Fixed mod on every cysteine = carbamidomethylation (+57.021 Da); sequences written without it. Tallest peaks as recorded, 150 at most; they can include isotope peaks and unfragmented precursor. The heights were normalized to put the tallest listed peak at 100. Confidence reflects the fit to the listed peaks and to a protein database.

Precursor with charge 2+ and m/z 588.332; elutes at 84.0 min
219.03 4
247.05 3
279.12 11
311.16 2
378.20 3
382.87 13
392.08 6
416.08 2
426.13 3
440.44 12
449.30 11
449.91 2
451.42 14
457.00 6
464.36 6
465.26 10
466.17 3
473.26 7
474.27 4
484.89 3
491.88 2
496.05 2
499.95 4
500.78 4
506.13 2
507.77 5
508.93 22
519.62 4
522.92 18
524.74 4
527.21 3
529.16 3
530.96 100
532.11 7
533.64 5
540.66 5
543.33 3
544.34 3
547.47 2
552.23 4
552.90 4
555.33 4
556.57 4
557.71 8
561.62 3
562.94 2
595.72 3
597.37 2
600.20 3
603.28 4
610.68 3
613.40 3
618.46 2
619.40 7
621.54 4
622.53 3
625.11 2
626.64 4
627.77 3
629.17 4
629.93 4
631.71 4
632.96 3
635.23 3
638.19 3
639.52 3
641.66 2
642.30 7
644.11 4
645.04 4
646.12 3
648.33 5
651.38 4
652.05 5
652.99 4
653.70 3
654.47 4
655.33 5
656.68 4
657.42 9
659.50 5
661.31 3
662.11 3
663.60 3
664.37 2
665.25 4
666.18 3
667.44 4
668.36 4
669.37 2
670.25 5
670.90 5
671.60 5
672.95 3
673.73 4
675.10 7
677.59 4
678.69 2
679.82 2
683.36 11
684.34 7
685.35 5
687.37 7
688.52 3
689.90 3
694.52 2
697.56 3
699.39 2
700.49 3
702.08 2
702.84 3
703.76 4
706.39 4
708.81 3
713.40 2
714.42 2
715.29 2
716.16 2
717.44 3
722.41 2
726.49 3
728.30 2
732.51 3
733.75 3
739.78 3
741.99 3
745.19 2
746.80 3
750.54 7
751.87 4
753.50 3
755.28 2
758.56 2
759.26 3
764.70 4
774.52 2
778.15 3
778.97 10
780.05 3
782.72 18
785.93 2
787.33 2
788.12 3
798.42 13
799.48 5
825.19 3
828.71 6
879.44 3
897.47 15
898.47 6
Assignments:
279.12	y2
378.20	y3
449.30	b8^2
522.92	b9^2
530.96	y9^2
798.42	b7
799.48	b7 M+1
879.44	b8-18
897.47	b8
898.47	b8 M+1
Ranking:
#1 DGPRPFKVFL - 0.99
Modifications: none; Bond coverage: 4 of 9; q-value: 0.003

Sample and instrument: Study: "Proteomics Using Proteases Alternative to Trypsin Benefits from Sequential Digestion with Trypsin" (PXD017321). The sample was obtained from Schizosaccharomyces pombe OY26. Sample details: strain: oy26; material: whole cell lysate; extract: in-gel digest with AspN. Protease used: Asp-N. Fragmentation by CID; spectra measured on LTQ Orbitrap Elite. Fragment masses are of low resolution, good to about 0.5 m/z.